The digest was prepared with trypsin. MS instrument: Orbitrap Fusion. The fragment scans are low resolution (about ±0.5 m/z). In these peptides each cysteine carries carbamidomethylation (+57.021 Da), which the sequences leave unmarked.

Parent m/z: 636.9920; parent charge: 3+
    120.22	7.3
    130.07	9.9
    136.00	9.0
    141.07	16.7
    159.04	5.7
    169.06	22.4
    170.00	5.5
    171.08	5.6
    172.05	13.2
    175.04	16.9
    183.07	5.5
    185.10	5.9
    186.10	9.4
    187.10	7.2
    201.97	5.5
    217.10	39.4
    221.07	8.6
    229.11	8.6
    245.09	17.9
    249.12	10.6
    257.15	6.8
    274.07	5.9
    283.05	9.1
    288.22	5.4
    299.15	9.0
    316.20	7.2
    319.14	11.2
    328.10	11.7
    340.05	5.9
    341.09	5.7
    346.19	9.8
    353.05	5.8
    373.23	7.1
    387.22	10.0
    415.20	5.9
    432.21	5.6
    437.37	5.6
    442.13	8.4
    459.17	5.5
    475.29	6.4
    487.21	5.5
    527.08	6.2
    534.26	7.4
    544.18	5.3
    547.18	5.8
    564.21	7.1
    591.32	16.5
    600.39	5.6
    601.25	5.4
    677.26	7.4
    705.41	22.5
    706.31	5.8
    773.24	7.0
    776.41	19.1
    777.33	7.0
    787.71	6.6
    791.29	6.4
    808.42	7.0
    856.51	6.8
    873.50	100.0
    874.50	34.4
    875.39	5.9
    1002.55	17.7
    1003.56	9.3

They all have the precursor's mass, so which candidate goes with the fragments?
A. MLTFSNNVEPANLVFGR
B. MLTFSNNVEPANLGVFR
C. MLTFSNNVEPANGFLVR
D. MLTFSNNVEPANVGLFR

Choice C, MLTFSNNVEPANGFLVR. Matched b and y ions: 11 for A, 11 for B, 14 for C and 11 for D.

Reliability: high, 99%
Fragment annotation: y1 at 175.04; a2 at 217.10; b2 at 245.09; y2-NH3 at 257.15; y2 at 274.07; b3-H2O at 328.10; b3 at 346.19; y3 at 387.22; y8^2 at 437.37; b4-H2O at 475.29; y4 at 534.26; y5 at 591.32; b6-NH3 at 677.26; y6 at 705.41; y6 13C at 706.31; y7 at 776.41; y7 13C at 777.33; b7-NH3 at 791.29; b7 at 808.42; y8 at 873.50; y8 13C at 874.50; y9 at 1002.55; y9 13C at 1003.56